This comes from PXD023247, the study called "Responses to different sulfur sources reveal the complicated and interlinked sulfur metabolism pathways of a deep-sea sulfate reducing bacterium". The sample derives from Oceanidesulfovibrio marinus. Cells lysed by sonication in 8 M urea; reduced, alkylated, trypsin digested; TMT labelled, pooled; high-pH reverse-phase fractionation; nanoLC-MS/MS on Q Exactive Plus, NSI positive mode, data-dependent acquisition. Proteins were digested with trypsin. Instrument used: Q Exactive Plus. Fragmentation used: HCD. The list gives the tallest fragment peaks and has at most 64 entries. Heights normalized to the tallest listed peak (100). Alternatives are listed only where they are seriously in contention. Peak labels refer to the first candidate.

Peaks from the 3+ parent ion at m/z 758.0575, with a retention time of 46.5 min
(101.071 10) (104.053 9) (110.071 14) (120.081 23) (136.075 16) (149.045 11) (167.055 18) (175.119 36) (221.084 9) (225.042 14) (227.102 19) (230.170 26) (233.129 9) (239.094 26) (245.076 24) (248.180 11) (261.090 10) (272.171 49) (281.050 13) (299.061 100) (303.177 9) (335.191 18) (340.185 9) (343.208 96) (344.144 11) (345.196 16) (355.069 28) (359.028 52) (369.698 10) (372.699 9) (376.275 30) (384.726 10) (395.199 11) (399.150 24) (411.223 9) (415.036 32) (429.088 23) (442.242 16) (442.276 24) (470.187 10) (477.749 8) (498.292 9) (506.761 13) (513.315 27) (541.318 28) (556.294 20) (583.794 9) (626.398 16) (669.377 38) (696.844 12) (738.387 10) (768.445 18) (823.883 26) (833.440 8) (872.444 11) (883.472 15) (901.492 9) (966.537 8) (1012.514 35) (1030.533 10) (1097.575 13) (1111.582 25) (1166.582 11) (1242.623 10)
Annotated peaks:
175.12 y1
272.17 y2
343.21 y3
442.28 y4
513.32 y5
626.40 y6
901.49 y8
1030.53 y9
345.20 b1
541.32 b3
669.38 b4
768.45 b5
883.47 b6
1012.51 b7
1111.58 b8
1242.62 b9
966.54 y9-CH4SO
506.76 y9-H2O 2+
1097.58 y10-CH4SO
344.14 VDE internal
101.07 immonium Q
104.05 immonium M
230.17 whole tag
Proposed peptide: [TMT6plex]-DPVQVDEVMEQM[Oxidation]LAVAPR [secure, 99%]
Monoisotopic mass: 2271.1442 Da
Explained intensity: 42%
Cleavages seen: 15 of 17
Source protein: Adenylosuccinate synthetase (purA, A0ABX6NJT5)
Location: 181-198
Order taken from the database: P2-V3, Q11-M12